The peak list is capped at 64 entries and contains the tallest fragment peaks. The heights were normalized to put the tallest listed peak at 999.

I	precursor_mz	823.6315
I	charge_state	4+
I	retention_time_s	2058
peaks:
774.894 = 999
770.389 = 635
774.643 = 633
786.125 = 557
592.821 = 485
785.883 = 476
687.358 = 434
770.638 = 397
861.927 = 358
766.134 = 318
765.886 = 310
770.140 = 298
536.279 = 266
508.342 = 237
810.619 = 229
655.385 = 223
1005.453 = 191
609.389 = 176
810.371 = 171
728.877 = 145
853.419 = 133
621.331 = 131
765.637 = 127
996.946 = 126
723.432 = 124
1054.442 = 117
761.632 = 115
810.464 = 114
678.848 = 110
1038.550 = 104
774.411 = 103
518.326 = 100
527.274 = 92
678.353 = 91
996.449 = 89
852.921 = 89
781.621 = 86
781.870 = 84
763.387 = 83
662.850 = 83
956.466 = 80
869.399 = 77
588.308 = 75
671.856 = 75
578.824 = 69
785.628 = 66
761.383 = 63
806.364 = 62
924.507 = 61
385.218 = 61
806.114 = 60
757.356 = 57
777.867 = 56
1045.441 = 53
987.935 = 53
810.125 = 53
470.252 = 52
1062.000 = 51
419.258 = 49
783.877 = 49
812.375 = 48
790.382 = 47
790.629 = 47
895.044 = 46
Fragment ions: 508.342 is y2 | 609.389 is y3 | 723.432 is y4 | 810.464 is y5 | 924.507 is y6 | 1038.550 is y7 | 588.308 is y8 2+ | 687.358 is y10 2+ | 777.867 is y11 2+ | 1054.442 is y16 2+ | 419.258 is b1 | 518.326 is b2 | 655.385 is b3 | 385.218 is b5 2+ | 536.279 is b8 2+ | 592.821 is b9 2+ | 621.331 is b10 2+ | 671.856 is b11 2+ | 728.877 is b12 2+ | 869.399 is b14 2+ | 895.044 is b22 3+ | 678.353 is y10-H2O 2+ | 678.848 is y10-NH3 2+ | 812.375 is y12-H3PO4 2+ | 1005.453 is y16-H3PO4 2+ | 1045.441 is y16-H2O 2+ | 1062.000 is y17-H3PO4 2+ | 470.252 is b7-H2O 2+ | 527.274 is b8-H2O 2+ | 662.850 is b11-H2O 2+
Suggested sequence: [+304.2071]-NVHGGSTNLGTNNS[+79.9663]T[+79.9663]PTHNNSNTGK[+304.2071]
P(correct): 65%
Could also be: [+304.2071]-NVHGGSTNLGTNNST[+79.9663]PT[+79.9663]HNNSNTGK[+304.2071] 15%; [+304.2071]-NVHGGSTNLGTNNS[+79.9663]TPT[+79.9663]HNNSNTGK[+304.2071] 10%; [+304.2071]-NVHGGSTNLGT[+79.9663]NNST[+79.9663]PTHNNSNTGK[+304.2071] 5%
Same sequence; the site is what is uncertain.
From protein: Bromodomain protein 2, putative (PF3D7_1212900, Q8I5S4)

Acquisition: The origin of the sample is Plasmodium falciparum 3D7. The study examines how stimulation loop phosphorylation (T695) and cGMP binding regulate the Plasmodium falciparum cGMP-dependent protein kinase PKG during egress. Schizonts from a PKG-GFP control line and rapamycin-treated T695A and T695E mutant lines were synchronised with compound 2, released for 15 minutes, and profiled by TMTpro 18-plex phosphoproteomics. All conditions are mixed in each run. Recorded for this sample: strain: 3D7; material: schizonts; treatment: compound 2 for 2 h then washout for 15 min; extract: phosphopeptides (SMOAC TiO2 and Fe-NTA), high pH reversed-phase fraction; tmt mix: PKG-GFP control, pkg T695A and pkg T695E lines (rapamycin treated), 3 biological x 2 technical replicates; fraction: 4. Proteins were proteolysed with trypsin. The measurements used Orbitrap Eclipse as the mass spectrometer and CID for fragmentation.